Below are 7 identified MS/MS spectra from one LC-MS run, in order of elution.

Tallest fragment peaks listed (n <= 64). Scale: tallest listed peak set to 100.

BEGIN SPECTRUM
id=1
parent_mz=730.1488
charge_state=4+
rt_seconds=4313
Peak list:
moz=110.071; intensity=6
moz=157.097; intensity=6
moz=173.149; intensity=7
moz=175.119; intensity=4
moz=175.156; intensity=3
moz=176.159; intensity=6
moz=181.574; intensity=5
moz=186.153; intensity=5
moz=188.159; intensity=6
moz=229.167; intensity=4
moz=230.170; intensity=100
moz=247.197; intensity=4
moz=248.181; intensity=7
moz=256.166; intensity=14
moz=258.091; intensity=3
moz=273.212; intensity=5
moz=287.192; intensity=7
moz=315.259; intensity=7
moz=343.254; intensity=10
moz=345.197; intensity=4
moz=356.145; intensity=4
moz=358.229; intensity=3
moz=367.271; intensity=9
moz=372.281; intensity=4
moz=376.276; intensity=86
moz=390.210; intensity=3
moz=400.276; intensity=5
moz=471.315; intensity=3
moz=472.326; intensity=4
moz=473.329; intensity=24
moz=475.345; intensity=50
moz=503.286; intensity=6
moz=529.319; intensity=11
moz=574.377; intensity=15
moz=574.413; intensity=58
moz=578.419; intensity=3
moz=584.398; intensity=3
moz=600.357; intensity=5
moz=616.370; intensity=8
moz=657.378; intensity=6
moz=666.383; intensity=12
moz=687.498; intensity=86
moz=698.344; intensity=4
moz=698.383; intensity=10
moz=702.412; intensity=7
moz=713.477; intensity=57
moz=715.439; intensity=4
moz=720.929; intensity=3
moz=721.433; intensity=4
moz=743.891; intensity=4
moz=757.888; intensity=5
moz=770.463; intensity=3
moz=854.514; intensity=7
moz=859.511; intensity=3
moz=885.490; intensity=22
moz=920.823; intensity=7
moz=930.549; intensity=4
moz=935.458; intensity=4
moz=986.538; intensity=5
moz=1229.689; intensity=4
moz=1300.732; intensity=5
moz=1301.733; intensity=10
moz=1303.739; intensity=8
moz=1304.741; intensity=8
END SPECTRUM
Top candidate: [TMT6plex]-LC[Carbamidomethyl]IVRPC[Carbamidomethyl]EQEPEEVTDK[TMT6plex]K[TMT6plex] - good
Molecular formula: C117[13C]12H216N29[15N]3O39S2; From protein: CCN family member 3 (Ccn3, Q64299); Species: Mus musculus
Annotation:
230.170: intact tag
315.259: a1
343.254: b1
367.271: y2^2
376.276: y1
503.286: b2
616.370: b3
702.412: y8^2
715.439: b4
757.888: b10^2
854.514: b5-NH3
935.458: b13^2

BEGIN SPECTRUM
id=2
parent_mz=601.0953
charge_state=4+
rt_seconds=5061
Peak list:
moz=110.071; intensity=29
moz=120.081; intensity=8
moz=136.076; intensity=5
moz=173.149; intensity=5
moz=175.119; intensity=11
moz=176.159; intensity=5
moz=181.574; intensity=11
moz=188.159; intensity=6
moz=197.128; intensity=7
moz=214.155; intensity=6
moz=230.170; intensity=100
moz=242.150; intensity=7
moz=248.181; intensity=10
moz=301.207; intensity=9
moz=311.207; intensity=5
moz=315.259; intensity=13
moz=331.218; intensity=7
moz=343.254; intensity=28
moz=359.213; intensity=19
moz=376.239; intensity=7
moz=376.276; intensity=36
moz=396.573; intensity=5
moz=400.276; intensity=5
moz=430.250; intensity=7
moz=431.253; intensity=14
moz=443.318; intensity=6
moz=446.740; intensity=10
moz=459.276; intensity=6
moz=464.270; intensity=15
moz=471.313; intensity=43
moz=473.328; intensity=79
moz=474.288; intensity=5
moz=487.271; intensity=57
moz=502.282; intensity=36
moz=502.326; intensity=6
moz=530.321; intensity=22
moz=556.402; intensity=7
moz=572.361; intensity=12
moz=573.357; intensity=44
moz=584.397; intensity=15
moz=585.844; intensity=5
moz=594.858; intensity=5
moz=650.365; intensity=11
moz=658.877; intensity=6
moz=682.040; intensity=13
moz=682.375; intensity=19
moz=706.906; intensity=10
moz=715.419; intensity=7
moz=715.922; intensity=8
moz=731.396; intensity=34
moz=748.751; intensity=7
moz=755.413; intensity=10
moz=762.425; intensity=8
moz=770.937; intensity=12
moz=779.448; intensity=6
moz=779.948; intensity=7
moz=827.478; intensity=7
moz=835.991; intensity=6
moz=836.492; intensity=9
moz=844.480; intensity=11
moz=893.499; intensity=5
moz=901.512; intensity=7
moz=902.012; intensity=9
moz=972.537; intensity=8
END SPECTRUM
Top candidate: [TMT6plex]-EQIMLQIEQERLERK[TMT6plex] - firm
Molecular formula: C98[13C]8H183N27[15N]2O31S; From protein: MAP7 domain-containing protein 2 (Map7d2, A2AG50); Species: Mus musculus
Annotation:
230.170: intact tag
359.213: b1
376.276: y1
396.573: y7^3
459.276: a2
487.271: b2
572.361: a3
585.844: y7-NH3^2
650.365: y8-NH3^2
658.877: y8^2
706.906: y9-NH3^2
715.419: y9^2
715.922: y9^2 M+1
731.396: b4
770.937: y10-NH3^2
779.448: y10^2
779.948: y10^2 M+1
827.478: y11-NH3^2
835.991: y11^2
836.492: y11^2 M+1
844.480: b5
901.512: y12^2
902.012: y12^2 M+1
972.537: b6

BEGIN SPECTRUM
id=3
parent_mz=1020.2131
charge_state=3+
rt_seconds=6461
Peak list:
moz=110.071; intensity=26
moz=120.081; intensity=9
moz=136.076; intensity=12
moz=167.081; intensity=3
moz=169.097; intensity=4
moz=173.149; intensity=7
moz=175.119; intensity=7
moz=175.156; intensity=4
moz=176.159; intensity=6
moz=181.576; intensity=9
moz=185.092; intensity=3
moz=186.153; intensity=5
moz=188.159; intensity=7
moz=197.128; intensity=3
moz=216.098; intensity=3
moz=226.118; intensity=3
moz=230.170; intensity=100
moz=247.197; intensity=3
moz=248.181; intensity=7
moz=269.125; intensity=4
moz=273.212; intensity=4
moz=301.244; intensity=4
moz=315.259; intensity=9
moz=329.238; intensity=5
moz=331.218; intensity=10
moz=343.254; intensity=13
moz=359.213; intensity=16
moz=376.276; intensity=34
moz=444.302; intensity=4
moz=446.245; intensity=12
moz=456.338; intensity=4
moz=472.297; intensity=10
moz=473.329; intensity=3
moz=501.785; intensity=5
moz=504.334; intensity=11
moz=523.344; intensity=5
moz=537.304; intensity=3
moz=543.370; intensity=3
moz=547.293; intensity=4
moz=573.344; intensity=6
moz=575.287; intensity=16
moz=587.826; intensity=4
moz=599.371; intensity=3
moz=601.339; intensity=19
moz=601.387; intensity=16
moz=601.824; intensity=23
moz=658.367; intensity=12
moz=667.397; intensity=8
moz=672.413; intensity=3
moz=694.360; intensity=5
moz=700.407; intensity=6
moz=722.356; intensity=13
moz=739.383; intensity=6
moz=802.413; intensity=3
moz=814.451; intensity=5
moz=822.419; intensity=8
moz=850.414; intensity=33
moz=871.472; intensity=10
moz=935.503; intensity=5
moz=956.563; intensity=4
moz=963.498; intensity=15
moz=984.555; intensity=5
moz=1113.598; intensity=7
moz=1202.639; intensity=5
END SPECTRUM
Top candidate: [TMT6plex]-DK[TMT6plex]GENAELIYSIEAGNTGNTFK[TMT6plex] - good
Molecular formula: C126[13C]12H219N30[15N]3O44; From protein: Protocadherin Fat 3 (Fat3, Q8BNA6); Species: Mus musculus
Annotation:
120.081: F immonium
136.076: Y immonium
230.170: intact tag
376.276: y1
501.785: b5^2
523.344: y2
537.304: b6^2
601.824: b7^2
658.367: b8^2
984.555: b5-H2O
1202.639: b7

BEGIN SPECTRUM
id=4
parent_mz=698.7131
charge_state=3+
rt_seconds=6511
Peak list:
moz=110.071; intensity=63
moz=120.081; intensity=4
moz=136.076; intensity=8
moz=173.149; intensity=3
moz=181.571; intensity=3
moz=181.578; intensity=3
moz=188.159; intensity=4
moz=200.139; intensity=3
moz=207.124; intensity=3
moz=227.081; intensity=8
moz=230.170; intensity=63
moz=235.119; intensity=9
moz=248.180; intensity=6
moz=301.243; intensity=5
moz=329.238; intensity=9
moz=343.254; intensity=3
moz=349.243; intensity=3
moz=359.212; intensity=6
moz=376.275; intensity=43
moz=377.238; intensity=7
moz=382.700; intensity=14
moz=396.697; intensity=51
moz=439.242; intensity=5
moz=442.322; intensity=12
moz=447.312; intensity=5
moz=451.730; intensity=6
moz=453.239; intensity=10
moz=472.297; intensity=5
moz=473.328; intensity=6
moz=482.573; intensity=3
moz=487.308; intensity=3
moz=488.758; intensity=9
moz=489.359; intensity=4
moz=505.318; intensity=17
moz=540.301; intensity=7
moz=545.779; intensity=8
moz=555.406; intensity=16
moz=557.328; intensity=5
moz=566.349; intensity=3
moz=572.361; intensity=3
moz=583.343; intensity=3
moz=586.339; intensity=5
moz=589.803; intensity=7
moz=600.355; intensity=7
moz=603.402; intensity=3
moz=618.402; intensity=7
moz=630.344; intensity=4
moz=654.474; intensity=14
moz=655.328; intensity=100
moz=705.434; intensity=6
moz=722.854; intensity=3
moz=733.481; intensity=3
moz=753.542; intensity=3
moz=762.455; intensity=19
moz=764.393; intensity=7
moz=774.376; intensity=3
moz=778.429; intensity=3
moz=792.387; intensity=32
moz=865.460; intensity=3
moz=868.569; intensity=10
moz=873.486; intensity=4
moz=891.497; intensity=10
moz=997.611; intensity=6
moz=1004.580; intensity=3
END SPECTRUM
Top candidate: [TMT6plex]-FYDHLANLEGSLEK[TMT6plex] - firm
Molecular formula: C90[13C]8H150N20[15N]2O28; From protein: NFX1-type zinc finger-containing protein 1 (Znfx1, Q8R151); Species: Mus musculus
Annotation:
110.071: H immonium
120.081: F immonium
136.076: Y immonium
230.170: intact tag
349.243: a1
376.275: y1
377.238: b1
396.697: b4^2
453.239: b5^2
487.308: y2-H2O
488.758: b6^2
505.318: y2
540.301: b2
545.779: b7^2
618.402: y3
655.328: b3
705.434: y4
762.455: y5
764.393: a4
774.376: b4-H2O
792.387: b4
873.486: y6-H2O
891.497: y6
1004.580: y7

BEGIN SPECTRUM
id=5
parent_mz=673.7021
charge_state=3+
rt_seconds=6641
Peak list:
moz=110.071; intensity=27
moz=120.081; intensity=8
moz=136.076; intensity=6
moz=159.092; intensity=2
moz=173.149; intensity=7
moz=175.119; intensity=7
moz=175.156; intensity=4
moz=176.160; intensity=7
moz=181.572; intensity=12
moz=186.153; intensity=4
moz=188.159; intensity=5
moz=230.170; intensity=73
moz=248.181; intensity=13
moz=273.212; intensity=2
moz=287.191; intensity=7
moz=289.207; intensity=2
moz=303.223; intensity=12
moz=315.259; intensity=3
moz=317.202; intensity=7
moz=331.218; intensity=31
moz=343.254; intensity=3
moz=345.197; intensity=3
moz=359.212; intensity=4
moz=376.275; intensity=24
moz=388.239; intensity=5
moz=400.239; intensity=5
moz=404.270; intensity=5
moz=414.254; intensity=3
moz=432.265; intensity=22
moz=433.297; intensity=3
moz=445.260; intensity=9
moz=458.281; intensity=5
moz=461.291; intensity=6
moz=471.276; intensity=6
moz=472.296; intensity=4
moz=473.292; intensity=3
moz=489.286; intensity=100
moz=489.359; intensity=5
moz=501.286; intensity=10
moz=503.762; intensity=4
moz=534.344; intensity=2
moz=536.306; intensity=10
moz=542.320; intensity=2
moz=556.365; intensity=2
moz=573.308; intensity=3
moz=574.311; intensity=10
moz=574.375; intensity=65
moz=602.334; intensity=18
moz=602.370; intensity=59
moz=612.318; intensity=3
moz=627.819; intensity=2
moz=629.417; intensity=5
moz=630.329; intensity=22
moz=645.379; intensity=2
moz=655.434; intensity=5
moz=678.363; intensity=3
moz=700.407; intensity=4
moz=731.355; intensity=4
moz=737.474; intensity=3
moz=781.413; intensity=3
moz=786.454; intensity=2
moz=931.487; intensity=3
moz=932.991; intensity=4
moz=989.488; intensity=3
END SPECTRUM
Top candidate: [TMT6plex]-LDGYRGDFETFIK[TMT6plex] - good
Molecular formula: C88[13C]8H145N19[15N]2O26; From protein: ATP-binding cassette sub-family F member 3 (Abcf3, Q8K268); Species: Mus musculus
Annotation:
120.081: F immonium
136.076: Y immonium
230.170: intact tag
315.259: a1
343.254: b1
376.275: y1
458.281: b2
489.359: y2
503.762: b7^2
678.363: b4
737.474: y4
781.413: y11^2
989.488: b7-NH3

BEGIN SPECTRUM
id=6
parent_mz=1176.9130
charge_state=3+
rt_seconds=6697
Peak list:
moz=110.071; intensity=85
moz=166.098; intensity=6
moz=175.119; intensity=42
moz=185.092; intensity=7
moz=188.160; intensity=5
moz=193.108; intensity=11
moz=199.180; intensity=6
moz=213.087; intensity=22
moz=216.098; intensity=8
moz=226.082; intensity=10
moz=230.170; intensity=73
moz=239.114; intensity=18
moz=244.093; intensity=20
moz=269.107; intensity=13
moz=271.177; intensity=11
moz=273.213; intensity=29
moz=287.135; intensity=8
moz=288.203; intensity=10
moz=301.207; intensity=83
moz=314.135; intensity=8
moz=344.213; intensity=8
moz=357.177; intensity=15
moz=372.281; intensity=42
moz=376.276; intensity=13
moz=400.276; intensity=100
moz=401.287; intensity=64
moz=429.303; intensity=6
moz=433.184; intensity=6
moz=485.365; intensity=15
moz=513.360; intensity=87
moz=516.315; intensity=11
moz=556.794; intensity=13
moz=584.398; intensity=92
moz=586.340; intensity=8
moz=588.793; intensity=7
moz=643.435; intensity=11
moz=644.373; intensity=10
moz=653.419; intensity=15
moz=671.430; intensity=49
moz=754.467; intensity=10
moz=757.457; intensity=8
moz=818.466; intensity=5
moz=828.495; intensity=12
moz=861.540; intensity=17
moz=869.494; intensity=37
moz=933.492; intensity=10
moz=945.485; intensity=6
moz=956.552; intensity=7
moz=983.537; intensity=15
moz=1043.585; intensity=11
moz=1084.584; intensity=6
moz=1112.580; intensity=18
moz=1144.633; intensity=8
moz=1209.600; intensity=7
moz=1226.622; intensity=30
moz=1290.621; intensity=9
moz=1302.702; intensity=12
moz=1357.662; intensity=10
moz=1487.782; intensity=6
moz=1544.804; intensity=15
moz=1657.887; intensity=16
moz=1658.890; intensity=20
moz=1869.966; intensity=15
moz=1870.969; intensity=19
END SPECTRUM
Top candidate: [TMT6plex]-AVLASM[Oxidation]DNENMHTPDIGGQGTTSQAIQDIIR - firm
Molecular formula: C143[13C]4H243N42[15N]O53S2; From protein: Isocitrate dehydrogenase [NAD] subunit gamma 1, mitochondrial (Idh3g, P70404); Species: Mus musculus
Annotation:
110.071: H immonium
175.119: y1
185.092: PD-CO internal
213.087: PD internal
216.098: SQ internal
226.082: NE-H2O internal
230.170: intact tag
239.114: HT internal
244.093: NE internal
269.107: MH internal
271.177: y2-NH3
273.213: a1
287.135: QGT internal
288.203: y2
301.207: b1
314.135: TPD internal
357.177: IQD internal
372.281: a2
400.276: b2
401.287: y3
485.365: a3
513.360: b3
516.315: y4
584.398: b4
643.435: a5
644.373: y5
653.419: b5-H2O
671.430: b5
754.467: b6-CH4SO
757.457: y6
818.466: b6
828.495: y7
869.494: b7-CH4SO
933.492: b7
956.552: y8
983.537: b8-CH4SO
1043.585: y9
1112.580: b9-CH4SO
1144.633: y10
1226.622: b10-CH4SO
1290.621: b10
1302.702: y12
1357.662: b11-CH4SO
1487.782: y14
1544.804: y15
1657.887: y16
1658.890: y16 M+1
1869.966: y18
1870.969: y18 M+1

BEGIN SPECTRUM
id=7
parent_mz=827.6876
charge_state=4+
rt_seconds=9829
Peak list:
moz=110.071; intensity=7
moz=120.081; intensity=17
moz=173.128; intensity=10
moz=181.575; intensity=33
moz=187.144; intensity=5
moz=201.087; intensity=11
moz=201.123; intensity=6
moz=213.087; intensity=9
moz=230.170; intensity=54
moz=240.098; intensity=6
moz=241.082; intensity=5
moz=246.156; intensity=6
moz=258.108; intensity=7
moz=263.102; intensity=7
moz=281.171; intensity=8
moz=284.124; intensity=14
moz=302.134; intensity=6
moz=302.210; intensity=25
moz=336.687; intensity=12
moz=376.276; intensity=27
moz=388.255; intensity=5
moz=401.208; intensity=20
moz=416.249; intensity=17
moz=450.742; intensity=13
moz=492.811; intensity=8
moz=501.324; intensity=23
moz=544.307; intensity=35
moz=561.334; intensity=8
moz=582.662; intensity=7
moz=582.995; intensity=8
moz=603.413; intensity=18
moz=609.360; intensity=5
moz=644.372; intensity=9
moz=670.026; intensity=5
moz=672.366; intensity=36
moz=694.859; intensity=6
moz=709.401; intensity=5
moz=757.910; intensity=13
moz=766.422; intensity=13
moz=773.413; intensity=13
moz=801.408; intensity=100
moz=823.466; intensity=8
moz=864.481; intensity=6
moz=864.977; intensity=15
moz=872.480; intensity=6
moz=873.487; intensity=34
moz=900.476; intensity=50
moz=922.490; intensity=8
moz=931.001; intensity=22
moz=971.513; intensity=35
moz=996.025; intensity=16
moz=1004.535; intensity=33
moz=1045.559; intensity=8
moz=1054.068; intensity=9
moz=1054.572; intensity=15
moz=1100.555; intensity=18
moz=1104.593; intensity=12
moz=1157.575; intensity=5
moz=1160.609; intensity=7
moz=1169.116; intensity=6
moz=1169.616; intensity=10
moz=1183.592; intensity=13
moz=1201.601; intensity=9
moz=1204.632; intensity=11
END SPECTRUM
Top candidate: [TMT6plex]-WQQEVAETVFDTINAETDRLEARK[TMT6plex] - firm
Molecular formula: C139[13C]8H233N37[15N]2O47; From protein: Beta-adrenergic receptor kinase 1 (Grk2, Q99MK8); Species: Mus musculus
Annotation:
120.081: F immonium
173.128: TV-CO internal
201.087: AE internal
201.123: TV internal
230.170: intact tag
240.098: QE-H2O internal
258.108: QE internal
263.102: FD internal
284.124: AET-H2O internal
302.134: AET internal
302.210: y3^2
376.276: y1
388.255: a1
416.249: b1
492.811: y6-NH3^2
501.324: y6^2
544.307: b2
582.662: y13^3
582.995: y13^3 M+1
603.413: y3
609.360: y8^2
644.372: a3
670.026: y15^3
672.366: b3
709.401: y10^2
757.910: y11-NH3^2
766.422: y11^2
773.413: a4
801.408: b4
864.481: y13-H2O^2
864.977: y13-NH3^2
872.480: a5
873.487: y13^2
900.476: b5
922.490: y14-NH3^2
931.001: y14^2
971.513: b6
996.025: y15-NH3^2
1004.535: y15^2
1045.559: y16-NH3^2
1054.068: y16^2
1054.572: y16^2 M+1
1100.555: b7
1104.593: y17^2
1160.609: y18-NH3^2
1169.116: y18^2
1169.616: y18^2 M+1
1183.592: b8-H2O
1201.601: b8
1204.632: y19^2

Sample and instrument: Source species: Mus musculus. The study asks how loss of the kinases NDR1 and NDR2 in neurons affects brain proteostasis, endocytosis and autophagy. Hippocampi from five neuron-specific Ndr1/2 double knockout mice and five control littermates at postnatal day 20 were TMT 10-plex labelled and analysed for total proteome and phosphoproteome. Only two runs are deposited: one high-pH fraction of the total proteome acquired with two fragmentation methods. Hippocampus lysis, trypsin digestion, TMT 10-plex labelling, pooling, C18 cleanup, sequential TiO2/Fe-NTA phosphoenrichment (flow-through for total proteome), high-pH reversed-phase fractionation; DDA on Orbitrap Eclipse with HCD MS2 or SPS MS3. Sample conditions: strain: C57BL/6J background; material: hippocampus; time: postnatal day 20; extract: total proteome (phospho-enrichment flow-through), high-pH reversed-phase fraction; tmt mix: 5 control and 5 Ndr1/2 double knockout hippocampi; fraction: high-pH fraction 4. The protein sample was treated with trypsin for digestion. Instrument: Orbitrap Eclipse, HCD.